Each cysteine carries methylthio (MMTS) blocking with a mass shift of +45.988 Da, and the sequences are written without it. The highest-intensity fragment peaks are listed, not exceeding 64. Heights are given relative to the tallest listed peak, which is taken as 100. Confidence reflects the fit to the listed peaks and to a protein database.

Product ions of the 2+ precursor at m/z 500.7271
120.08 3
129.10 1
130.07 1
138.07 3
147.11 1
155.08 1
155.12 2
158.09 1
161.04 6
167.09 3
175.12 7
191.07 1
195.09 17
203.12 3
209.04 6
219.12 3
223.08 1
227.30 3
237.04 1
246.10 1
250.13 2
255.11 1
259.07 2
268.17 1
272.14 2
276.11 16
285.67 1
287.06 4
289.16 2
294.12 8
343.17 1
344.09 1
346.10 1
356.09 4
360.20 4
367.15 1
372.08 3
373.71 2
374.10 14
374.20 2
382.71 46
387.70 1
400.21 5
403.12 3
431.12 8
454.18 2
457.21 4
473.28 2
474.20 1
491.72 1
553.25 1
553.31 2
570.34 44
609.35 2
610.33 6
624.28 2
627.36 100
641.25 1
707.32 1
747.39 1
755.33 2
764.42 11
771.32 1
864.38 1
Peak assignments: 155.08 is internal GP, 158.09 is y1-17, 167.09 is internal HG-28, 175.12 is y1, 195.09 is internal HG, 209.04 is a2, 237.04 is b2, 259.07 is internal CH-28, 268.17 is internal GPL, 272.14 is y2-17, 285.67 is y5^2, 287.06 is internal CH, 289.16 is y2, 343.17 is y3-17, 344.09 is internal CHG, 346.10 is a3, 356.09 is b3-18, 360.20 is y3, 374.10 is b3, 374.20 is y7-17^2, 382.71 is y7^2, 403.12 is a4, 431.12 is b4, 457.21 is y8^2, 473.28 is y4, 491.72 is precursor-18^2, 553.31 is y5-17, 570.34 is y5, 610.33 is y6-17, 627.36 is y6, 641.25 is b6, 747.39 is y7-17, 764.42 is y7
First choice: SCHGPLANR - 99%
Theoretical neutral mass: 999.4379 Da; Mass error: +1.8 ppm; Intensity explained: 79%; Order taken from the database: none

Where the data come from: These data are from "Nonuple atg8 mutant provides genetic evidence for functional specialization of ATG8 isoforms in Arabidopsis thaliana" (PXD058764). The material is from Arabidopsis thaliana. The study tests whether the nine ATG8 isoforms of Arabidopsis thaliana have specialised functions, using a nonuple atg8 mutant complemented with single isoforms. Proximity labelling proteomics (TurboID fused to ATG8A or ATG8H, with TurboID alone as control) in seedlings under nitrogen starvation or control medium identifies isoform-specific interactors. Experimental condition: strain: Col-0; material: seedlings, 7-day-old; extract: streptavidin pull-down of biotinylated proteins, on-bead trypsin digest. The digest was prepared with trypsin. Spectra were recorded on Orbitrap Exploris 480 using HCD fragmentation.